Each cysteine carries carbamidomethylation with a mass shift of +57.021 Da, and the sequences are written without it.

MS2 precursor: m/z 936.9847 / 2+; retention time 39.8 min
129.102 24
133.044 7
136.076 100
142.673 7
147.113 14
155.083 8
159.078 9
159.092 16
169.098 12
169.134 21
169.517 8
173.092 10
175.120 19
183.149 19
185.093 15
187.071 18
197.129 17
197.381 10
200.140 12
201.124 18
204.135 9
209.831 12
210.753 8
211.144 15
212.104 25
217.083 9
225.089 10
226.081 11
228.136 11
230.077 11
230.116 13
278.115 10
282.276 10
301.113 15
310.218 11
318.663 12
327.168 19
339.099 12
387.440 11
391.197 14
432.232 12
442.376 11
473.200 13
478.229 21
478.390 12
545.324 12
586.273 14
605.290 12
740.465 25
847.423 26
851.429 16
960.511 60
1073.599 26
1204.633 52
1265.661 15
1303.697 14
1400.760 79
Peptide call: ATGENPVMLLQQLSSER
Estimated confidence: 90%
Elemental formula: C78H133N23O28S; Theoretical neutral mass: 1871.9411 Da; Precursor mass error: +7.3 ppm; Neutral mass: 1871.955 Da; Residues whose order the peaks leave open: A1-T2, E4-N5, Q11-L13, S15-E16
Peaks accounted for: {"b2-H2O": 155.08, "b2": 173.09, "y1": 175.12, "b3-H2O": 212.10, "b3": 230.12, "int. GEN": 301.11, "y3": 391.20, "b5": 473.20, "y4": 478.23, "y7": 847.42, "y8": 960.51, "y9": 1073.60, "y10": 1204.63, "y11": 1303.70, "y12": 1400.76}

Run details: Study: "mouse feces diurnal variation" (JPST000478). Recorded for this sample: organism: Mus musculus; material: feces. Proteins were proteolysed with trypsin. Note that the instrument was Q Exactive.